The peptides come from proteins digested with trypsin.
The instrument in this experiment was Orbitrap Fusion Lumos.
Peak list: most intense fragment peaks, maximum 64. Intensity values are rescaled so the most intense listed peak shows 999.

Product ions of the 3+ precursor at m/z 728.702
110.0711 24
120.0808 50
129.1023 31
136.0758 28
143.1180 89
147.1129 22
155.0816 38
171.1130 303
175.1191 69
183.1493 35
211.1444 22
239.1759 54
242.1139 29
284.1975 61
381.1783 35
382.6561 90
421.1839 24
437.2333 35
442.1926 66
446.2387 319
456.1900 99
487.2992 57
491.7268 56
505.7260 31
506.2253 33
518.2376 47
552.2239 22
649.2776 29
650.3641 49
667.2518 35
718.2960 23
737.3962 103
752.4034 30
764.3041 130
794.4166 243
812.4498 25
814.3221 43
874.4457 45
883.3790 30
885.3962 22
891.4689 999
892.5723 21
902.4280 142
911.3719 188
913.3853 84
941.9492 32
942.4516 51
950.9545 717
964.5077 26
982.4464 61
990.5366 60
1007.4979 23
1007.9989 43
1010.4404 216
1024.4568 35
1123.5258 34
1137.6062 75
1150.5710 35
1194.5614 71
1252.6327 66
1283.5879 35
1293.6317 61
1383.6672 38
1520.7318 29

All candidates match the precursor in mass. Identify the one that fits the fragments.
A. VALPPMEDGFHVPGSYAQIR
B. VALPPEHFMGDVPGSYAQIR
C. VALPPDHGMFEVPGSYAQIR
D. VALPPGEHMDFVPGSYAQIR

D fits best. Totals of matched b and y ions: 15 for A, 15 for B, 15 for C and 19 for D.

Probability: 0.99
Marked peaks: y1 (175.1191), y4 (487.2992), y5 (650.3641), y6 (737.3962), y7 (794.4166), y8 (891.4689), y8++ (446.2387), y9 (990.5366), y10 (1137.6062), y11 (1252.6327), y12 (1383.6672), y13 (1520.7318), y16++ (902.4280), y17++ (950.9545), y18++ (1007.4979), b2 (171.1130), b3 (284.1975), b11 (1194.5614), b12 (1293.6317), y8-NH3 (874.4457), y8-H2O++ (437.2333), y17-H2O++ (941.9492), a2 (143.1180), internal PG (155.0816), internal LP-CO (183.1493), internal LP (211.1444), internal PGS (242.1139), internal PPGE (381.1783), internal PGEH (421.1839), internal PPGEH (518.2376), internal PGEHM (552.2239), internal PPGEHM (649.2776), internal PGEHMD (667.2518), imm H (110.0711), imm F (120.0808), imm Y (136.0758), y17-H2O++ isotope (942.4516), y18++ isotope (1007.9989)